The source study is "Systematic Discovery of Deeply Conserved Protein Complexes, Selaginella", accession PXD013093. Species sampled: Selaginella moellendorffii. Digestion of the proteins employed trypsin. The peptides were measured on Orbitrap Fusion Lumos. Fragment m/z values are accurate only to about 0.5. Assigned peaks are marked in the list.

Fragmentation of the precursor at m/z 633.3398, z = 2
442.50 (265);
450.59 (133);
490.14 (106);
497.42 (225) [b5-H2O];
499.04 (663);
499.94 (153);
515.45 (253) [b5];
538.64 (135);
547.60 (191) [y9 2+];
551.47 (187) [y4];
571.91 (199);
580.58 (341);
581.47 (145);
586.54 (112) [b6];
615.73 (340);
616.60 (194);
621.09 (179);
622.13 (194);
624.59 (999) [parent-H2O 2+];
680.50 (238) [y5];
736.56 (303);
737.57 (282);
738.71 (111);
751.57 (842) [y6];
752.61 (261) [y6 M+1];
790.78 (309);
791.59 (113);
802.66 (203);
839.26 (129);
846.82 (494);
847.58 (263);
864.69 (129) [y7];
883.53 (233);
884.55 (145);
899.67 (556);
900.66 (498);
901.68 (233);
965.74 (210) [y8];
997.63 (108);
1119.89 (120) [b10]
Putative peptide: ATQTLAEYLQK
Chance of being right: 99%
Other possibilities: -
Precursor mass error: -1.0 ppm
Intensity explained: 35%
Bond coverage: 7 of 10
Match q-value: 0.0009
Observed mass: 1264.665 Da